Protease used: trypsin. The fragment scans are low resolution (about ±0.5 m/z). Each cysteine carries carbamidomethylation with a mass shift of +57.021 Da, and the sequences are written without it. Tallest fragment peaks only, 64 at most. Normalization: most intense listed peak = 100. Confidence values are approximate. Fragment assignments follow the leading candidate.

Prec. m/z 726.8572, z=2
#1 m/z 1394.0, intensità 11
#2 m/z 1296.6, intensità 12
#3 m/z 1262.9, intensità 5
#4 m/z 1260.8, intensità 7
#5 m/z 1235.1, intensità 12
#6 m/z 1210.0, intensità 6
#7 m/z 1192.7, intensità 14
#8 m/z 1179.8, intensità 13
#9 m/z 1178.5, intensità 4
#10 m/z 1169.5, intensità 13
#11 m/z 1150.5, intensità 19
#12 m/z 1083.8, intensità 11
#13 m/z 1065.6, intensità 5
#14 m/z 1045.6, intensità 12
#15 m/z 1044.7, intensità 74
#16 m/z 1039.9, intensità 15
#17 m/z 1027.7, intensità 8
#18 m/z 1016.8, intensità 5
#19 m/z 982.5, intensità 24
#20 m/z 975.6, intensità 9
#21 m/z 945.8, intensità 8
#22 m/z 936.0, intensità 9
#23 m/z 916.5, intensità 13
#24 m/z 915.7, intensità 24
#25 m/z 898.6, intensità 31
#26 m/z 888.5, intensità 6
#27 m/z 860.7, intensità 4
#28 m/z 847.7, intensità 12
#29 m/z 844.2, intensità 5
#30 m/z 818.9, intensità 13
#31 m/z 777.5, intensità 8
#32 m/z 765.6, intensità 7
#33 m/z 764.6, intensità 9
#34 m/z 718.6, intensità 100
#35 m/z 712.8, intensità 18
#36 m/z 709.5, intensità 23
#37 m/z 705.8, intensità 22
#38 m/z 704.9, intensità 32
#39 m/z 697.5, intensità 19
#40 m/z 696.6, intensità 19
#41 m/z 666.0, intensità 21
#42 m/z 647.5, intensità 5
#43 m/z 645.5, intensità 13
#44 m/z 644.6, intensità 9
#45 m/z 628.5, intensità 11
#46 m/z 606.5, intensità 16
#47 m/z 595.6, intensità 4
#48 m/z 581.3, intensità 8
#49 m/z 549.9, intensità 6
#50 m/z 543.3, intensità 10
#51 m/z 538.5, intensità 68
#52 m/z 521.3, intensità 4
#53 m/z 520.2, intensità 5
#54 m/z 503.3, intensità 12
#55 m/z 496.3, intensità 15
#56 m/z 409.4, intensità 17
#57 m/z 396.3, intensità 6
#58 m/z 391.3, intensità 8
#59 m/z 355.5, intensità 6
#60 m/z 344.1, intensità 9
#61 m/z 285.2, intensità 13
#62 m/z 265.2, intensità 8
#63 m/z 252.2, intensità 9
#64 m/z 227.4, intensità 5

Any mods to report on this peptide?
No, nothing to report.

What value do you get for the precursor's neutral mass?
1451.700 Da = 2 × (m/z − 1.00728).

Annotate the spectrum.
{"409.4": "y3+ +FSR", "538.5": "y4+ +E", "764.6": "y6+ +PE", "1039.9": "y9+ +SST", "1296.6": "y11+ +KE", "285.2": "b2+ +RK", "915.7": "b8+", "1044.7": "b9+ +E", "391.3": "y3-H2O+", "396.3": "b3-H2O+", "898.6": "b8-NH3+", "1027.7": "b9-NH3+", "1260.8": "b11-H2O+", "1016.8": "a9+", "916.5": "b8+ M+1", "1045.6": "b9+ M+1"}

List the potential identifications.
RKESSTPEEFSR (prob. 98%)

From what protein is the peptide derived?
Citron Rho-interacting kinase (CIT, O14578), residues 1340 to 1351.

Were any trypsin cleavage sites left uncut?
Yes, 2; the enzyme did not cut after R1 and K2.